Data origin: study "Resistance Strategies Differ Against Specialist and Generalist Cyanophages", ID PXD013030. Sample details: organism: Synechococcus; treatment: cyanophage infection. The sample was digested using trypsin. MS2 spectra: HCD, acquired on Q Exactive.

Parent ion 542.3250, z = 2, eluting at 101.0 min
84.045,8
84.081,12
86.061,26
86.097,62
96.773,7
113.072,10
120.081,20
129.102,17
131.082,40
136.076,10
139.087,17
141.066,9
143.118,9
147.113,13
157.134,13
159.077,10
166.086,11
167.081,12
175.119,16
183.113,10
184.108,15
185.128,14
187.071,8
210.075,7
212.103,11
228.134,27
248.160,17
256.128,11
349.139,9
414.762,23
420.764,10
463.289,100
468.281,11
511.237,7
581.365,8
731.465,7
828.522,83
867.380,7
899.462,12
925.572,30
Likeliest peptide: (+57.02)-TPPASVLITK - 0.85
Calculated monoisotopic mass: 1082.6336 Da
Precursor error: +1.7 ppm
Share of listed intensity explained: 63%
Backbone bonds with an ion: 5 of 9
Measured neutral mass: 1082.635 Da
Order not shown by the fragments: A4-I8
Identified fragments: 84.081 (imm. K-NH3), 86.097 (imm. L/I), 129.102 (y1-H2O), 131.082 (a1), 147.113 (y1), 159.077 (b1), 228.134 (a2), 248.160 (y2), 256.128 (b2), 414.762 (y8^2+), 463.289 (y9^2+), 468.281 (internal-PASVL), 581.365 (internal-PASVLI), 731.465 (y7), 828.522 (y8), 925.572 (y9)